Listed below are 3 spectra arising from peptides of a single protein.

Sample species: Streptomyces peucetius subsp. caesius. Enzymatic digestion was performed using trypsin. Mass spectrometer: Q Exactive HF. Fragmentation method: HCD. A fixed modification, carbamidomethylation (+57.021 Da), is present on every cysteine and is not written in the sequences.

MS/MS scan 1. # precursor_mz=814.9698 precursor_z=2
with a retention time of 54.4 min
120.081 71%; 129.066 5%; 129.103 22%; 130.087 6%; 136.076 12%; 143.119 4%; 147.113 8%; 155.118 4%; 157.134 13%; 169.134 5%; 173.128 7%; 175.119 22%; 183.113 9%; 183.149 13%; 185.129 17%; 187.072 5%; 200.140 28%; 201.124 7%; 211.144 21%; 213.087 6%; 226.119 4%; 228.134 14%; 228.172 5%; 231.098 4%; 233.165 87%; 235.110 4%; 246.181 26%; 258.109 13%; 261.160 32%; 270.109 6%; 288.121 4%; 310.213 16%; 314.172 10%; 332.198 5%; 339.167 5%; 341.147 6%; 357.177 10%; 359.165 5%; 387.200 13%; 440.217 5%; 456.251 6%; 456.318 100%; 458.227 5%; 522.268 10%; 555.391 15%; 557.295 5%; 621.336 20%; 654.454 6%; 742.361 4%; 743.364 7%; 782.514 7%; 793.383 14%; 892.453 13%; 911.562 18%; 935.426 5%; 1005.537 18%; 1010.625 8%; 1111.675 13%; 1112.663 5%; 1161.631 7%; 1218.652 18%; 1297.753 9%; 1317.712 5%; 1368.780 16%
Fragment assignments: y(1) 147.113, y(2) 246.181, y(4) 456.318, y(5) 555.391, y(6) 654.454, y(7) 782.514, y(8) 911.562, y(9) 1010.625, y(10) 1111.675, y(12) 1297.753, y(13) 1368.780, b(2) 261.160, b(3) 332.198, y(1)-H2O 129.103, y(1)-NH3 130.087, y(2)-H2O 228.172, a(2) 233.165, AG internal 129.066, TV-CO internal 173.128, TV-H2O internal 183.113, PI-CO internal 183.149, GE internal 187.072, QV-CO internal 200.140, TV internal 201.124, PI internal 211.144, ET-H2O internal 213.087, QV internal 228.134, ET internal 231.098, EQ internal 258.109, GET-H2O internal 270.109, GET internal 288.121, VPI internal 310.213, VEQ-H2O internal 339.167, VEQ internal 357.177, TVEQ internal 458.227, F immonium 120.081
Call: FIAGETVEQVVPIVK (99%)
Probably co-isolated: ALEVGGVIVGDVPSYR (2+), giving y(1) 175.119, b(2) 185.129, b(3) 314.172, y(4) 522.268, y(5) 621.336, y(7) 793.383, y(8) 892.453, y(9) 1005.537, y(11) 1161.631, y(12) 1218.652, y(13) 1317.712

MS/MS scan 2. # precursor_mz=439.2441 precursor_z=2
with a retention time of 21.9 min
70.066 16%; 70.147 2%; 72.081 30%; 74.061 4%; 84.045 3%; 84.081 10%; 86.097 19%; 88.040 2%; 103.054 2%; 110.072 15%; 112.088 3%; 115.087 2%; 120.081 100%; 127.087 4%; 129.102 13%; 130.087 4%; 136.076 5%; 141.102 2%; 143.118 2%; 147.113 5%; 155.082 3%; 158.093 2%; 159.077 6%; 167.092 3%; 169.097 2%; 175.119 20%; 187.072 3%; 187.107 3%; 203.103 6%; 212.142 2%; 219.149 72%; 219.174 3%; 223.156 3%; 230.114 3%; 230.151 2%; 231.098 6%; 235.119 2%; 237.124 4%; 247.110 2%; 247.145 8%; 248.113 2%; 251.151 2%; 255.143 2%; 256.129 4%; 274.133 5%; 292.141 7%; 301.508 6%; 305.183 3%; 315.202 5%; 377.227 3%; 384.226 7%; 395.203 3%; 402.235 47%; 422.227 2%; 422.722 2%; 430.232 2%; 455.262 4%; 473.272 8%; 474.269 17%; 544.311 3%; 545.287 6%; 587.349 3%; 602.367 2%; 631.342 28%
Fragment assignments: y(1) 147.113, y(3) 305.183, y(4) 402.235, y(5) 473.272, y(6) 544.311, y(7) 631.342, b(2) 247.145, y(1)-H2O 129.102, y(1)-NH3 130.087, y(2)-H2O 230.151, y(4)-H2O 384.226, y(5)-H2O 455.262, a(2) 219.149, PG-CO internal 127.087, AP-CO internal 141.102, PG internal 155.082, SA internal 159.077, AP internal 169.097, VS internal 187.107, SAA internal 230.114, PGT internal 256.129, P immonium 70.066, V immonium 72.081, T immonium 74.061, K-NH3 immonium 84.081, F immonium 120.081
Call: FVSAAPGTK (99%)

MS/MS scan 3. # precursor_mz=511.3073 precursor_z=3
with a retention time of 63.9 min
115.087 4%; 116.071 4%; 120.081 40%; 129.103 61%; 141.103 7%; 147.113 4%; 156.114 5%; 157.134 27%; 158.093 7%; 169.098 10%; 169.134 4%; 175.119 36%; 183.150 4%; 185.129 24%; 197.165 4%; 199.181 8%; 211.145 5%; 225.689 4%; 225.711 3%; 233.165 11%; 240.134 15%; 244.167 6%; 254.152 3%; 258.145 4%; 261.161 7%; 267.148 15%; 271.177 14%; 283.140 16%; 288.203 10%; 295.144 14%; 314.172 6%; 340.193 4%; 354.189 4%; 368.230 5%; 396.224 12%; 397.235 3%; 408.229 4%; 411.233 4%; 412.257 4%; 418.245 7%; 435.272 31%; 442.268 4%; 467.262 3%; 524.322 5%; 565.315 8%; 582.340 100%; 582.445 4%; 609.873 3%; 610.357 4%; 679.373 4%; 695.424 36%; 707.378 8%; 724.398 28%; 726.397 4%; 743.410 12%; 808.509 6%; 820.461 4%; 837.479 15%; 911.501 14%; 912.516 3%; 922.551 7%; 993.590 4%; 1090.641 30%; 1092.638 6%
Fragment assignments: y(1) 175.119, y(2) 288.203, y(3) 435.272, y(4) 582.340, y(5) 695.424, y(6) 808.509, y(7) 922.551, y(8) 993.590, y(9) 1090.641, y(10)++ 609.873, b(2) 185.129, b(3) 314.172, b(4) 442.268, b(6) 610.357, b(7) 724.398, b(8) 837.479, y(1)-NH3 158.093, y(2)-NH3 271.177, y(3)-NH3 418.245, y(4)-NH3 565.315, b(5)-H2O++ 261.161, b(7)-NH3 707.378, b(7)-NH3++ 354.189, b(8)-NH3 820.461, a(2) 157.134, PA-CO internal 141.103, PA internal 169.098, EK-H2O internal 240.134, EK internal 258.145, FF-CO internal 267.148, PAN internal 283.140, FF internal 295.144, PANL internal 396.224, LFF internal 408.229, KPAN internal 411.233, ANLL internal 412.257, F immonium 120.081
Call: LAEKPANLLFFLR (99%)

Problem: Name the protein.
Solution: proline dehydrogenase (OGH68_26090, A0ABY6IC61).

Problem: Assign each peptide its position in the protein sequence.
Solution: FVSAAPGTK (18-26), FIAGETVEQVVPIVK (32-46), LAEKPANLLFFLR (308-320).

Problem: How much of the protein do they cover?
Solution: 37 of 326 residues covered (11%).